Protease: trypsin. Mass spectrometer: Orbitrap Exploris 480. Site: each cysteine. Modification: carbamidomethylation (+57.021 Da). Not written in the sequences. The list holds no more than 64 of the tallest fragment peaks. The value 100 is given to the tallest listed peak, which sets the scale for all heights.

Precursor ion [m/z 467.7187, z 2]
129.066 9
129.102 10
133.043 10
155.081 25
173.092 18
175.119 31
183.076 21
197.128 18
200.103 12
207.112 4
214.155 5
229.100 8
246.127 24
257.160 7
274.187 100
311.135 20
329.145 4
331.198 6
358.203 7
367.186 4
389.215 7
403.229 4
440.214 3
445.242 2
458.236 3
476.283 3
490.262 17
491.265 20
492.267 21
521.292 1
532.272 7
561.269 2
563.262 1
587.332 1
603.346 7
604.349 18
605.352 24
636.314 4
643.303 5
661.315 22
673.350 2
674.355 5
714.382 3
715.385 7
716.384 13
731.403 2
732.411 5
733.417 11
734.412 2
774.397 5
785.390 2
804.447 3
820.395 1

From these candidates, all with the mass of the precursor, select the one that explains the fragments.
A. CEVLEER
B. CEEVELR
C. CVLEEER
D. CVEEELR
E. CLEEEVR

Answer: E, CLEEEVR. Counting the matched b and y ions gives 2 for A, 2 for B, 2 for C, 2 for D and 6 for E.

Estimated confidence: 99%
Identified fragments: 133.043 [a1], 175.119 [y1], 246.127 [a2], 257.160 [y2-17], 274.187 [y2], 403.229 [y3], 532.272 [y4], 643.303 [y5-18], 661.315 [y5], 774.397 [y6]